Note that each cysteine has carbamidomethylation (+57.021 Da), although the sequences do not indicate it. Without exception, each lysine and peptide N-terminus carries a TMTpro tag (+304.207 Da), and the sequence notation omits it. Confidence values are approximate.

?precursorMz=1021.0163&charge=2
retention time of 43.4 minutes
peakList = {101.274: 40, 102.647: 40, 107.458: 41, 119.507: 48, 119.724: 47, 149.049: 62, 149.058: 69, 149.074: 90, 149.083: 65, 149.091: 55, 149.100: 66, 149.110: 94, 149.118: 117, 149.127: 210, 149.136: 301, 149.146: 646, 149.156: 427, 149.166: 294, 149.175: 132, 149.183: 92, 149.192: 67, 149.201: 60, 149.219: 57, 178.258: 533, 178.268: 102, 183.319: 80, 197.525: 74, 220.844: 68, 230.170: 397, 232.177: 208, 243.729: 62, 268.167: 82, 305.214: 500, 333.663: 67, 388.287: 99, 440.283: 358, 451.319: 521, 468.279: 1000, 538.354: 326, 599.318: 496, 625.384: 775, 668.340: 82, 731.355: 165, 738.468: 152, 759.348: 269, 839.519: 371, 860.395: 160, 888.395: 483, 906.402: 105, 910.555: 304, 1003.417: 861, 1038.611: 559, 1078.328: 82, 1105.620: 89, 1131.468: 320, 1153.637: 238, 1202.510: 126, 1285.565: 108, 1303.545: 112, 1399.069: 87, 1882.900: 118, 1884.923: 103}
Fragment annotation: y1 451.319, y2 538.354, y3 625.384, y4 738.468, y5 839.519, y6 910.555, y7 1038.611, y8 1153.637, b1 468.279, b2 599.318, b3 759.348, b4 888.395, b5 1003.417, b6 1131.468, b7 1202.510, b8-18 1285.565, a1 440.283, a3 731.355, a4 860.395, cleaved tag 305.214
Peptide matches:
- YMCEN[Deamidated]QATISSK [confident]
Mods: deamidation on N5 | Monoisotopic mass: 2040.0153 Da | Precursor mass error: +1.3 ppm | Explained intensity: 59% | Backbone bonds with an ion: 11 of 11 | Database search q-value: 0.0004 | Measured neutral mass: 2040.018 Da

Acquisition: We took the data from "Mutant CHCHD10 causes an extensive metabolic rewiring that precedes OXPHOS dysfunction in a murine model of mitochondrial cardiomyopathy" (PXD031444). Sample species: Mus musculus. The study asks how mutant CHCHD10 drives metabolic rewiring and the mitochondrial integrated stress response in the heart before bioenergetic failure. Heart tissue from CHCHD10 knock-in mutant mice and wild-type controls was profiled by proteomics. Sample conditions: material: heart. The enzyme used for digestion was trypsin. How were the spectra acquired? On Orbitrap Fusion Lumos, using HCD.